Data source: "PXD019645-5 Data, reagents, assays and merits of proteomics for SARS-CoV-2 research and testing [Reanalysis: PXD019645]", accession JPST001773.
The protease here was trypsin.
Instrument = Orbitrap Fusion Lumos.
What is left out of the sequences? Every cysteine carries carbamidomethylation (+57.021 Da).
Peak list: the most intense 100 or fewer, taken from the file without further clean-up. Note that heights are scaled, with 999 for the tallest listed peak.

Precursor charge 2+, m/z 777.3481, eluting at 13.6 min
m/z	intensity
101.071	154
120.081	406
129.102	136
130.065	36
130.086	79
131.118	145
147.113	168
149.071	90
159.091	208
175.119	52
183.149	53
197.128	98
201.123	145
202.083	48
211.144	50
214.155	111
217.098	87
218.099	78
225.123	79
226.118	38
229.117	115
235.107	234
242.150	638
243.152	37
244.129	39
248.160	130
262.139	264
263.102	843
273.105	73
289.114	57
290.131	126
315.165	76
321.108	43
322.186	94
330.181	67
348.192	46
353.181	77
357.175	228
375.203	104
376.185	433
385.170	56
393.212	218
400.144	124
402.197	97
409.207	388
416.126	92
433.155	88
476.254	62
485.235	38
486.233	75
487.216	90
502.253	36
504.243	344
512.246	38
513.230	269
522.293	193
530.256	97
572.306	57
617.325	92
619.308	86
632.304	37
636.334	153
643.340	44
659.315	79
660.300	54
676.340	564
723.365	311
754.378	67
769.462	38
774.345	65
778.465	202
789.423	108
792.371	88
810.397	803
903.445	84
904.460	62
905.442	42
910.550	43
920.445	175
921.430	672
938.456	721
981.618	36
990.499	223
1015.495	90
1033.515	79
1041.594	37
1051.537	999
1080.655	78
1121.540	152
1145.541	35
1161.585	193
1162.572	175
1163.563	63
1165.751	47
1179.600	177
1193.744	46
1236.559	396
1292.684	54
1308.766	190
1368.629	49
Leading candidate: WMDMSNLPQEFR (confidence 99%)
Calculated monoisotopic mass: 1552.6803 Da
Error: +0.9 ppm
Intensity explained: 16%
Bond coverage: 7 of 11
Measured neutral mass: 1552.682 Da
Order not shown by the fragments: W1-M2, S5-N6, P8-E10
Assignments: 101.071 = immonium Q | 120.081 = immonium F | 159.091 = immonium W | 175.119 = y1 | 290.131 = a2 | 322.186 = y2 | 433.155 = b3 | 659.315 = y5-NH3 | 676.340 = y5 | 789.423 = y6 | 990.499 = y8 | 1121.540 = y9 | 1236.559 = y10